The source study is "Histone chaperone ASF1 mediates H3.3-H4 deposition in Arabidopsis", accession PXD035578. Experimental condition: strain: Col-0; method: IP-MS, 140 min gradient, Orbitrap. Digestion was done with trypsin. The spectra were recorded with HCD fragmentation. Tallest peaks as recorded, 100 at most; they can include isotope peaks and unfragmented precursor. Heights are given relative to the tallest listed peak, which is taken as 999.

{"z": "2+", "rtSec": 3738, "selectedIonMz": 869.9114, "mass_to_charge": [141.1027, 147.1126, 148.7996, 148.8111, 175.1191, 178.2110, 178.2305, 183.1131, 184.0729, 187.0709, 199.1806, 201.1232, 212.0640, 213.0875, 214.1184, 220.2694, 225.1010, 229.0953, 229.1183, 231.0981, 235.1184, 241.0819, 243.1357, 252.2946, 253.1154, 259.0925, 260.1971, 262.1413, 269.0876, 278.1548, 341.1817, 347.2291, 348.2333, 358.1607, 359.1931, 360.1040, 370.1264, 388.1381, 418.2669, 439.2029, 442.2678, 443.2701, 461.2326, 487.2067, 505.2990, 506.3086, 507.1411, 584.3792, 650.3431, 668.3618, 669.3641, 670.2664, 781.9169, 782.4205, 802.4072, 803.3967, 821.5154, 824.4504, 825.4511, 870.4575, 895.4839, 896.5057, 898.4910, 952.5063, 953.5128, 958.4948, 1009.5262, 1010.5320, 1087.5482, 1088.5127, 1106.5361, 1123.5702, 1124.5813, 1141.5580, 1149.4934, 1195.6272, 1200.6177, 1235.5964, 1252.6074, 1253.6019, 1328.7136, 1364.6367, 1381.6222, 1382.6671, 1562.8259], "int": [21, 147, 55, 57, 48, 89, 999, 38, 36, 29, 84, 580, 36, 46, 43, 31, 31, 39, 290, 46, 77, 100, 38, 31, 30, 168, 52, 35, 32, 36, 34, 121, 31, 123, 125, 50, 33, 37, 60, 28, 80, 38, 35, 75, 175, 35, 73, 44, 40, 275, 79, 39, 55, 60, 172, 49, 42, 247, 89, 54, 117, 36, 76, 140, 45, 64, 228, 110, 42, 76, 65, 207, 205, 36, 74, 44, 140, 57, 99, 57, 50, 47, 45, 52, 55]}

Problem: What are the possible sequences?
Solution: DLEEENGGAGVYSASLK
Assignment confidence: 0.99
Other possibilities: -

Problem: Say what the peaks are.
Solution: 147.1126 = y1; 201.1232 = a2; 229.0953 = int(NGG); 229.1183 = b2; 231.0981 = int(EE-CO); 241.0819 = int(EE-H2O); 243.1357 = int(LE); 259.0925 = int(EE); 260.1971 = y2; 347.2291 = y3; 348.2333 = y3 isotope; 358.1607 = b3; 359.1931 = int(SASL); 370.1264 = int(EEE-H2O); 388.1381 = int(EEE); 418.2669 = y4; 487.2067 = b4; 505.2990 = y5; 650.3431 = y6-H2O; 668.3618 = y6; 669.3641 = y6 isotope; 803.3967 = y16-H2O^2+; 824.4504 = y8; 825.4511 = y8 isotope; 895.4839 = y9; 952.5063 = y10; 953.5128 = y10 isotope; 1009.5262 = y11; 1010.5320 = y11 isotope; 1106.5361 = y12-NH3; 1123.5702 = y12; 1124.5813 = y12 isotope; 1235.5964 = y13-NH3; 1252.6074 = y13; 1253.6019 = y13 isotope; 1364.6367 = y14-NH3